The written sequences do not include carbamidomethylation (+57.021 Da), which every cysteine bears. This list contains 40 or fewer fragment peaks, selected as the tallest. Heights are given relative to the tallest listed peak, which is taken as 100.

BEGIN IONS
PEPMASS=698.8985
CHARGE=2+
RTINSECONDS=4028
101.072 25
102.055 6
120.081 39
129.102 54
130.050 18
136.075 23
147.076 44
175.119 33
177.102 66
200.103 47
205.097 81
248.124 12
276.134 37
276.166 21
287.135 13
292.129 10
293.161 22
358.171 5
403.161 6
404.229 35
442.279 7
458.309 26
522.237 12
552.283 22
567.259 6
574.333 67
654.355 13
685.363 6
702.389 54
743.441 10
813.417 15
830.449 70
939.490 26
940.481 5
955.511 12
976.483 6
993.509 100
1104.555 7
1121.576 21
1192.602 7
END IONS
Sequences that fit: {"LATRPDVADVIAR": "very likely, 90%"}
Modifications: none; Molecular formula: C60H105N19O19; Theoretical neutral mass: 1395.7834 Da; Precursor mass error: -0.7 ppm; Share of listed intensity explained: 11%; Cleavages seen: 4 of 12; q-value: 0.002; Protein: DNA replication licensing factor MCM5 (NEMVEDRAFT_v1g238608, A7RIT1); Protein positions: 321-333
Peak assignments:
175.12,y_1+
458.31,y_4+
743.44,y_7+
442.28,b_4+
654.36,b_6+
939.49,b_9+
Probably mixed in: GFAQYQQGIQTR [z=2] - b_2+ 205.10, b_3+ 276.13, y_2+ 276.17, b_5+ 567.26, y_5+ 574.33, y_6+ 702.39, y_7+ 830.45, y_8+ 993.51, y_9+ 1121.58, y_10+ 1192.60

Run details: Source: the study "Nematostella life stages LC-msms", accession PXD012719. organism=Nematostella vectensis. The protease used was trypsin. Spectra were recorded on Q Exactive using HCD fragmentation.